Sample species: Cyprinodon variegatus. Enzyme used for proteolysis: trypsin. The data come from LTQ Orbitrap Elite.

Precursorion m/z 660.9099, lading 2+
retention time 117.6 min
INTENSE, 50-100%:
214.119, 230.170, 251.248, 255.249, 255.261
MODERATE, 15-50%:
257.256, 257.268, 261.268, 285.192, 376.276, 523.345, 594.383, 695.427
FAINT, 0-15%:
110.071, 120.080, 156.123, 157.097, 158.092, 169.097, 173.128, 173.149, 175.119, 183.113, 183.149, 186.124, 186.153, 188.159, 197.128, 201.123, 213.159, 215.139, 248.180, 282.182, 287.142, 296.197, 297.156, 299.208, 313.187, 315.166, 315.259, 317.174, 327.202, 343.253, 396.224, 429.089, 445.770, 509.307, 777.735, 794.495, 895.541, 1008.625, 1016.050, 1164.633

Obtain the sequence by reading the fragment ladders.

Converting the precursor at m/z 660.9099 (2+) to neutral mass gives 1319.805 Da.

y series (read from the C-terminus; start 19.018, water plus a proton):
y1 376.276: +357.258 = K(+229.16)
y2 523.345: +147.069 = F
y3 594.383: +71.038 = A
y4 695.427: +101.044 = T
y5 794.495: +99.068 = V
y6 895.541: +101.046 = T
y7 1008.625: +113.084 = L/I
Between the last y ion and the whole peptide (MH+): 312.19 = possibly R + R

We read the b series from the N-terminus, starting from a proton (1.007):
b? 157.097: +156.090 = a gap that could be R, or G + V
b? 214.119: +57.022 = G
b? 313.187: +99.068 = V

What the steps support is [156.090 Da]GVLTVTAFK[TMT6plex]; they leave the rest open. Mass does not tell L from I, so L stands for either.

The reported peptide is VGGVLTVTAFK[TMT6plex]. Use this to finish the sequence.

The gap of 156.090 is VG, calculated 156.090.
Total: 1319.802 Da calculated, 1319.805 Da from the precursor.

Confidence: secure
Peak identities:
120.080  Imm-F
157.097  b2
186.124  a3
214.119  b3
230.170  intact tag
285.192  a4
313.187  b4
327.202  int GGVL
376.276  y1
509.307  b6-H2O
523.345  y2
594.383  y3
695.427  y4
794.495  y5
895.541  y6
1008.625  y7